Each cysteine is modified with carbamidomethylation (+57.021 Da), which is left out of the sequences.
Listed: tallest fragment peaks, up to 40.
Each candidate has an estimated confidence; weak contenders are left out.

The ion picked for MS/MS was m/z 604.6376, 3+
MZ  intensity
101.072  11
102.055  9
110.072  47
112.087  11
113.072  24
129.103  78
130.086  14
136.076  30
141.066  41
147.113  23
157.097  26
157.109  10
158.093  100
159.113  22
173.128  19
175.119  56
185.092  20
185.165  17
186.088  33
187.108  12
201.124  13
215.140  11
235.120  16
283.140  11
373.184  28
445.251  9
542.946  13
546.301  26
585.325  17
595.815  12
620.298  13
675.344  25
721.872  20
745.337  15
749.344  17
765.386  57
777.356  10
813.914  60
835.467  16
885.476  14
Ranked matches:
* NAPSGTDRQPLETAAQR - 99%
Modifications: none
Formula: C73H122N26O28
Precursor error: -0.7 ppm
Cleavages seen: 9 of 16
Species: Bordetella bronchiseptica
Fragment ions: 158.093 a2, 813.914 y15²⁺, 765.386 y14²⁺, 175.119 y1, 186.088 b2, 373.184 internal TDR, 546.301 y5, 157.097 internal PS-CO, 675.344 y6, 721.872 y13²⁺, 185.092 internal PS, 585.325 y10²⁺, 885.476 y8, 542.946 y15³⁺, 112.087 immonium R-NH3, 101.072 immonium Q, 283.140 b3, 157.109 y1-H2O, 102.055 immonium E, 445.251 y4

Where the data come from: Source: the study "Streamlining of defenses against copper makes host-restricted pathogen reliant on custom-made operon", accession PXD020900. Sample origin: Bordetella bronchiseptica. Experimental condition: material: cells; medium: Stainer-Scholte medium. The proteins underwent trypsin digestion. Instrument of acquisition: Q Exactive.